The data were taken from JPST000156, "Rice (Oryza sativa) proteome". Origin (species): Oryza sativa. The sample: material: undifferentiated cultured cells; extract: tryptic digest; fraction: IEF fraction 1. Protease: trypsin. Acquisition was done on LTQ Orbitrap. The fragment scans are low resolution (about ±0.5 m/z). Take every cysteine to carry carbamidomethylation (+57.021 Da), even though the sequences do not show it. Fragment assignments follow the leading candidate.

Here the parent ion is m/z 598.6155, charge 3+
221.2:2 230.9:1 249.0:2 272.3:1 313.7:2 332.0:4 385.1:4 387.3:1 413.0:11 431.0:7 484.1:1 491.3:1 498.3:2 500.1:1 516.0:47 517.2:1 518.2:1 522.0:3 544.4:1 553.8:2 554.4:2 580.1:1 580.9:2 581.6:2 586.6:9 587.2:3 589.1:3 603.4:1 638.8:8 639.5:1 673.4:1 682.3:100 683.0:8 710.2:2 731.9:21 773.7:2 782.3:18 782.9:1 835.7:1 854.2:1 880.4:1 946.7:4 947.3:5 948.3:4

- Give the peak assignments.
  710.2 → y6
638.8 → y12^2
682.3 → y13^2 +S
731.9 → y14^2 +V
782.3 → y15^2 +T
522.0 → y15^3
332.0 → b3 +DDT
431.0 → b4 +V
589.1 → b6 +SA
516.0 → y15-18^3
413.0 → b4-18

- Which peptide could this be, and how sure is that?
  #1 DDTVSAPGELVDGEHPR (confidence 99%)

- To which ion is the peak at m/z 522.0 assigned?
  At m/z 522.0 the ion is y15^3, which denotes the last 15 residues (TVSAPGELVDGEHPR), charge 3+.